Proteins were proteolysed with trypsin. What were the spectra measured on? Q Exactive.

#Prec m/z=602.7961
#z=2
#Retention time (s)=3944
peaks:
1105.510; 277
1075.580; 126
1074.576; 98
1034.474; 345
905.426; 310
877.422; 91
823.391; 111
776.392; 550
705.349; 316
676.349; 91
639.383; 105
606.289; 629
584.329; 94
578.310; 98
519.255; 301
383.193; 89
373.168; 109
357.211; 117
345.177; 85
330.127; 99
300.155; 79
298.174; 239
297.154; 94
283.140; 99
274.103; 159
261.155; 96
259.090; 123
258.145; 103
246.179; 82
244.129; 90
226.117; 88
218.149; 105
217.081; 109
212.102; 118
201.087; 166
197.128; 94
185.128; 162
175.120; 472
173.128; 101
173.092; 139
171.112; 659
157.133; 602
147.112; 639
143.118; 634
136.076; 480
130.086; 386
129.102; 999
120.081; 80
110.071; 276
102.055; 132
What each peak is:
ion	m/z
y(1)	147.112
y(4)	519.255
y(5)	606.289
y(6)	705.349
y(7)	776.392
y(8)	905.426
y(9)	1034.474
y(10)	1105.510
b(2)	171.112
b(3)	300.155
y(1)-H2O	129.102
y(1)-NH3	130.086
y(2)-H2O	258.145
a(2)	143.118
int. AE-CO	173.092
int. AE	201.087
int. VSG-H2O	226.117
int. VSG	244.129
int. EE	259.090
int. AEE	330.127
Imm-E	102.055
Sequences that fit:
1) VAEEAVSGWEK | 99%
Modifications: none | Formula: C53H81N13O19 | Backbone bonds with an ion: 8 of 10 | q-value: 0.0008 | Residues the ladder does not order: G8-E10